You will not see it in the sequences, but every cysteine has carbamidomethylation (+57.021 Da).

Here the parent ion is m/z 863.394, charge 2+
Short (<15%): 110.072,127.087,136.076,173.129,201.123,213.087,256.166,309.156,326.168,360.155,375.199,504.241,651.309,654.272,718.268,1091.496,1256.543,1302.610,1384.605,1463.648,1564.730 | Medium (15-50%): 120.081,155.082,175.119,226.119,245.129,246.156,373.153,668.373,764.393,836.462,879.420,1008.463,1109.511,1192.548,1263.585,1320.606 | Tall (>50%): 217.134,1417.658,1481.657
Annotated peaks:
- 175.12: y(1)
- 246.16: y(2)
- 375.20: y(3)
- 504.24: y(4)
- 651.31: y(5)
- 764.39: y(6)
- 879.42: y(7)
- 1008.46: y(8)
- 1109.51: y(9)
- 1256.54: y(10)
- 1384.61: y(12)
- 1481.66: y(13)
- 245.13: b(2)
- 1091.50: y(9)-H2O
- 1192.55: y(10)-CH4SO
- 1263.59: y(11)-CH4SO
- 1320.61: y(12)-CH4SO
- 1417.66: y(13)-CH4SO
- 1463.65: y(13)-H2O
- 1564.73: y(14)-CH4SO
- 217.13: a(2)
- 127.09: internal PG-CO
- 155.08: internal PG
- 226.12: internal PGA
- 373.15: internal PGAM(ox)
- 120.08: immonium F
Peptide matches:
#1 PFPGAM(ox)TEDLFEEAR	99%
Molecular formula: C76H112N18O26S
Intensity explained: 83%
Cleavages seen: 12 of 14
Measured neutral mass: 1724.773 Da

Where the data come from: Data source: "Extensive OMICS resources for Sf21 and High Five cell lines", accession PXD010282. The study's record names Spodoptera frugiperda and Trichoplusia ni. Recorded for this sample: strain: Sf21; material: cells; extract: tryptic peptides, high pH reversed-phase prefractionated; method: MaxQuant Andromeda peak list, HCD FTMS. Digestion enzyme: trypsin. Peaks come from MaxQuant's processed lists, in which most multiply charged fragments are given as 1+.